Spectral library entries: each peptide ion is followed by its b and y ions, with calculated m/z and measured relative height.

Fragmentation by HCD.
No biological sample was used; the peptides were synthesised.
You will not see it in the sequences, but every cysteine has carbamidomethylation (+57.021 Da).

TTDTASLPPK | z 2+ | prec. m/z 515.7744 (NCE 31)
147.113 12 y1
203.103 24 b2
244.166 16 y2
318.130 3 b3
341.218 100 y3
454.302 3 y4
541.334 9 y5
577.246 3 b6
612.372 12 y6
713.419 15 y7
787.383 10 b8
828.446 39 y8
929.494 4 y9

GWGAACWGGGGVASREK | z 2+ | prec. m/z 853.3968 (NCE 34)
147.113 13 y1
244.108 16 b2
301.130 38 b3
372.167 13 b4
443.204 9 b5
519.289 12 y4
590.326 14 y5
703.336 11 y14²⁺
731.846 15 y15²⁺
803.437 17 y8
860.458 23 y9
917.480 100 y10
1103.559 59 y11
1263.590 38 y12
1334.627 32 y13
1462.686 15 y15

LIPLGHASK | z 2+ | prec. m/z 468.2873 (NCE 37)
147.113 14 y1
227.175 17 b2
234.145 13 y2
305.182 28 y3
306.677 4 y6²⁺
355.203 65 y7²⁺
442.241 23 y4
499.262 100 y5
612.346 72 y6
709.399 85 y7
822.483 1 y8